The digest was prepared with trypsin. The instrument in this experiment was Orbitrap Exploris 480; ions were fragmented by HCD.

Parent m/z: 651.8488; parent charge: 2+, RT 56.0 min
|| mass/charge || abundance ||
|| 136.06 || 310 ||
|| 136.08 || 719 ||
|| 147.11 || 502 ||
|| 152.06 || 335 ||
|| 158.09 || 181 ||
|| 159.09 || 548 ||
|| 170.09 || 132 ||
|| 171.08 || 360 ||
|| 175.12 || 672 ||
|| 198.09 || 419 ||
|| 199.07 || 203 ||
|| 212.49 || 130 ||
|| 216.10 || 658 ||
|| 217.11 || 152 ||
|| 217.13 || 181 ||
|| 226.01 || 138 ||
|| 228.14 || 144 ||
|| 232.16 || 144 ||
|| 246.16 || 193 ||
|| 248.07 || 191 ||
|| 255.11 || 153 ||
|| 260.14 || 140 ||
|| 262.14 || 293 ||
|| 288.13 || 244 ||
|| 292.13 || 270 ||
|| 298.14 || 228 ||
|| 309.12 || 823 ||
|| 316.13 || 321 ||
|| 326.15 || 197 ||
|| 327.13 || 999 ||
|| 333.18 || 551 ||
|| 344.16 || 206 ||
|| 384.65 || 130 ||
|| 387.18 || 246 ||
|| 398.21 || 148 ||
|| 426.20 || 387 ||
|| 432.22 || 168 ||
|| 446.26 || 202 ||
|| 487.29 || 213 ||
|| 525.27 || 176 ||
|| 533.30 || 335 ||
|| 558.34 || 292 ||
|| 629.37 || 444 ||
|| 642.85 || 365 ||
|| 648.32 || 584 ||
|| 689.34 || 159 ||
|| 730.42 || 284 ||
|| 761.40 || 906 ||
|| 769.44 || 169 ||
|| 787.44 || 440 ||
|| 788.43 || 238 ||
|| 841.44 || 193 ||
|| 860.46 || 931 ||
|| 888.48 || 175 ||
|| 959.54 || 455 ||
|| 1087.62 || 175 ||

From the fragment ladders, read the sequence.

Converting the precursor at m/z 651.8488 (2+) to neutral mass gives 1301.683 Da.

y ions, from the C-terminus, starting at water plus a proton (19.018):
y1 147.11: +128.09 = K
y2 262.14: +115.03 = D
y3 333.18: +71.04 = A
y4 446.26: +113.08 = L/I
y5 533.30: +87.04 = S
y6 648.32: +115.02 = D
y7 761.40: +113.08 = L/I
y8 860.46: +99.06 = V
y9 959.54: +99.08 = V
What remains between the final y ion and the whole peptide (MH+)? 343.15 = an unresolved gap

Reading the b ions from the N-terminus, with a proton (1.007) as the start:
b2 216.10: +215.09 = a gap that could be N + T, or Q + S
b3 344.16: +128.06 = Q

These singly charged ions give only part of the sequence: <gap 215.09>QVVLDSLADK. Read L as L or I.

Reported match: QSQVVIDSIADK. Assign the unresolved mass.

Gap 215.09 -> QS (215.091)
Whole peptide: calculated 1301.683 Da, measured 1301.683.

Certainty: very high
Fragment assignments: y1 at 147.11, b2-H2O at 198.09, b2-NH3 at 199.07, b2 at 216.10, internal QV at 228.14, y2 at 262.14, b3-H2O at 326.15, b3-NH3 at 327.13, y3 at 333.18, b3 at 344.16, b4-NH3 at 426.20, y4 at 446.26, b5-NH3 at 525.27, y5 at 533.30, precursor-H2O++ at 642.85, y6 at 648.32, y7 at 761.40, y8 at 860.46, y9 at 959.54